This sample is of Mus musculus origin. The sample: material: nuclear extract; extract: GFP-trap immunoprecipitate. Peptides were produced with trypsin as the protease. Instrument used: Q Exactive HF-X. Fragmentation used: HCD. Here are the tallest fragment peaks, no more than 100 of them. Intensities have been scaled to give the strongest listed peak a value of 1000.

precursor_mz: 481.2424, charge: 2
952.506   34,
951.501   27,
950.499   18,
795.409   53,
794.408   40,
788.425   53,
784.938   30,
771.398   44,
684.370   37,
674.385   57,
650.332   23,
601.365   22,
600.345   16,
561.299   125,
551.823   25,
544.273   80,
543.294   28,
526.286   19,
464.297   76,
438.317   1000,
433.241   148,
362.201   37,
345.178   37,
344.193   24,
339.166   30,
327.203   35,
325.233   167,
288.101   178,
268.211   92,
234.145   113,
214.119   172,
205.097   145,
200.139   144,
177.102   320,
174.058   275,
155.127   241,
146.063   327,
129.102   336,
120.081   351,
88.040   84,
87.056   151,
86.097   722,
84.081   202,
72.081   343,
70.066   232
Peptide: [Acetyl]-MNLQAQSK, confident, 99%
Monoisotopic mass: 960.4699 Da; Mass error: +0.4 ppm; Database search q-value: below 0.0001; Protein match: Mitotic deacetylase associated SANT domain protein (Mideas, E9Q2I4); Species: Mus musculus; Measured neutral mass: 960.470 Da
Fragment ions: y2 +SK = 234.15; y3 +Q = 362.20; y4 +A = 433.24; y5 +Q = 561.30; y6 +L = 674.39; y7 +N = 788.43; b1 +[Acetyl]-M = 174.06; b2 +N = 288.10; y1-H2O = 129.10; y3-H2O = 344.19; y3-NH3 = 345.18; y5-H2O = 543.29; y5-NH3 = 544.27; y7-NH3 = 771.40; a1 = 146.06; immonium K-NH3 = 84.08; immonium L/I = 86.10; immonium N = 87.06